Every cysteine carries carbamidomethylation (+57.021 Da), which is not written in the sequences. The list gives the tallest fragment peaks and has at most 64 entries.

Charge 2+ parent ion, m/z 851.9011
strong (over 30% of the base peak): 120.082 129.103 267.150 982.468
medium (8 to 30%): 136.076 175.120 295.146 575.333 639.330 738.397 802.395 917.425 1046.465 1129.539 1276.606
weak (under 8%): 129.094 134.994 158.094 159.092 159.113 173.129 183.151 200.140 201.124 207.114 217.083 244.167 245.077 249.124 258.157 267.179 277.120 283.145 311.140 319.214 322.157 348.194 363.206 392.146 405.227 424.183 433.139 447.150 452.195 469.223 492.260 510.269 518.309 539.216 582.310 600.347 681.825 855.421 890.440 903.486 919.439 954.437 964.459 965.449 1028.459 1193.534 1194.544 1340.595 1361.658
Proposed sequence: YAKFFEDYGLFM[+15.9949]R, very high
Chemical formula: C82H111N17O21S
Theoretical neutral mass: 1701.7861 Da
Explained intensity: 83%
Bond coverage: 10 of 12
Protein's organism: Homo sapiens
Observed mass: 1701.788 Da
Stretches of unproven order: Y1-K3
Peak annotations:
* 120.082 = immonium F
* 267.150 = int. FF-CO
* 982.468 = y8-CH4SO
* 738.397 = y6-CH4SO
* 1046.465 = y8
* 1276.606 = y10-CH4SO
* 575.333 = y5-CH4SO
* 802.395 = y6
* 639.330 = y5
* 295.146 = int. FF
* 1129.539 = y9-CH4SO
* 136.076 = immonium Y
* 917.425 = y7
* 175.120 = y1
* 1340.595 = y10
* 392.146 = int. FED
* 405.227 = y3-CH4SO
* 510.269 = b4
* 249.124 = int. FE-CO
* 1194.544 = y9 13C
* 1193.534 = y9
* 469.223 = y3
* 200.140 = int. AK
* 277.120 = int. FE
* 582.310 = y4
* 518.309 = y4-CH4SO
* 207.114 = a2
* 322.157 = y2
* 539.216 = int. FFED
* 363.206 = b3
* 217.083 = int. ED-CO
* 1028.459 = y8-H2O
* 258.157 = y2-CH4SO
* 492.260 = b4-H2O
* 245.077 = int. ED
* 452.195 = y3-NH3
* 158.094 = y1-NH3

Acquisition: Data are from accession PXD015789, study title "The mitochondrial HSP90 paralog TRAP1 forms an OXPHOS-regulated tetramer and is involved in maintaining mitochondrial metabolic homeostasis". Source organism: Homo sapiens. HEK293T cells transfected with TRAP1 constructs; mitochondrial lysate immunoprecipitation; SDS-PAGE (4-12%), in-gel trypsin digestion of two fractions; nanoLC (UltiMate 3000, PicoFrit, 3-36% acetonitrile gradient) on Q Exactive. The sample: strain: HEK293T; material: mitochondrial lysate pull-down; treatment: bait: TRAP1 ΔStrap (hyperactive ATPase). Proteolysis: trypsin. Fragmentation by HCD; spectra measured on Q Exactive.